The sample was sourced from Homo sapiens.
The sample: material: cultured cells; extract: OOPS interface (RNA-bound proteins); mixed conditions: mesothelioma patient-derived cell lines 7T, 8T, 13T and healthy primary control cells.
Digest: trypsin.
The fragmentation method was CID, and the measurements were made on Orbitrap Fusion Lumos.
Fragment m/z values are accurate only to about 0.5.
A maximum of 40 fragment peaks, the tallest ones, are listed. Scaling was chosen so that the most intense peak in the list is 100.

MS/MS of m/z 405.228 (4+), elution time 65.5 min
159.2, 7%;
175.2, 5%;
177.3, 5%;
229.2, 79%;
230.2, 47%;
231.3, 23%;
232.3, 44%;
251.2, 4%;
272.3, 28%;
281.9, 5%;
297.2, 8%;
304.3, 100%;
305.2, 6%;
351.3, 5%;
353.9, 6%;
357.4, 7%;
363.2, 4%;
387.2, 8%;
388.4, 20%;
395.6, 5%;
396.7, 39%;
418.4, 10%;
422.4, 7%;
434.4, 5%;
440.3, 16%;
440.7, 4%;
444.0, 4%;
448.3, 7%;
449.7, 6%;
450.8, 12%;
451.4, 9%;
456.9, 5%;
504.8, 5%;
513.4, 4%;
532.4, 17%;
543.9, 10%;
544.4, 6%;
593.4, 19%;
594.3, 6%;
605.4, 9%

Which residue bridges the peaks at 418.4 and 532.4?
The spacing comes out at 114.0. That corresponds to asparagine (N), residue mass 114.0.

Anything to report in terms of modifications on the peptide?
Yes: a TMTpro tag on the N-terminus.

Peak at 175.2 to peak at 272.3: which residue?
The residue mass of proline (P) is 97.1, which matches the gap of 97.1.

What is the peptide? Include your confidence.
(+304.21)-LNWGHIPSHPR (99%)

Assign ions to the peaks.
272.3 y2, 388.4 b4^2, 593.4 y5, 532.4 b2, 450.8 y8^2, 543.9 y9^2, 418.4 b1, 605.4 b8^2, 297.2 y5^2, 159.2 Imm-W, 422.4 y7^2, 353.9 y6^2, 594.3 y5 isotope, 456.9 b5^2, 175.2 y1, 513.4 b6^2

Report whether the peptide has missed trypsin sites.
There are none.